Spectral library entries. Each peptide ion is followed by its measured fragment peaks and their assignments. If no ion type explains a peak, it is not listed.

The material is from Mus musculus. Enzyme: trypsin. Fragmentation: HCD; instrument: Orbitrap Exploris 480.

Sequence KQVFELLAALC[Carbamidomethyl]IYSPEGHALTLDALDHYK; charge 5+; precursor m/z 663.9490
<peaks>
mass_to_charge 110.071 intensity 26 ann imm H
mass_to_charge 120.081 intensity 37 ann b2-H2O++
mass_to_charge 129.102 intensity 18 ann y1-H2O
mass_to_charge 133.043 intensity 23 ann imm C(cam)
mass_to_charge 136.075 intensity 44 ann imm Y
mass_to_charge 246.128 intensity 84 ann int(LC[Carbamidomethyl]-CO)
mass_to_charge 251.102 intensity 14 ann int(YS)
mass_to_charge 274.123 intensity 51 ann int(LC[Carbamidomethyl])
mass_to_charge 429.757 intensity 17 ann b7++
mass_to_charge 447.240 intensity 11 ann y3
mass_to_charge 465.280 intensity 26 ann b8++
mass_to_charge 500.795 intensity 11 ann b9++
mass_to_charge 560.622 intensity 10 ann y15+++
mass_to_charge 589.631 intensity 13 ann y16+++
mass_to_charge 632.340 intensity 19 ann b5
mass_to_charge 727.380 intensity 22 ann y13++
mass_to_charge 745.425 intensity 39 ann b6
mass_to_charge 840.422 intensity 83 ann y15++
mass_to_charge 858.509 intensity 29 ann b7
mass_to_charge 861.410 intensity 17 ann y7
mass_to_charge 883.944 intensity 46 ann y16++
mass_to_charge 884.444 intensity 69 ann y16++ isotope
mass_to_charge 929.542 intensity 34 ann b8
mass_to_charge 957.473 intensity 13 ann y8-NH3
mass_to_charge 965.474 intensity 74 ann y17++
mass_to_charge 965.969 intensity 100 ann y17++ isotope
mass_to_charge 1000.588 intensity 40 ann b9
mass_to_charge 1022.008 intensity 35 ann y18++
mass_to_charge 1075.547 intensity 26 ann y9
mass_to_charge 1113.656 intensity 13 ann b10
mass_to_charge 1188.647 intensity 11 ann y10
mass_to_charge 1259.659 intensity 15 ann y11
</peaks>
Est. probability: 99%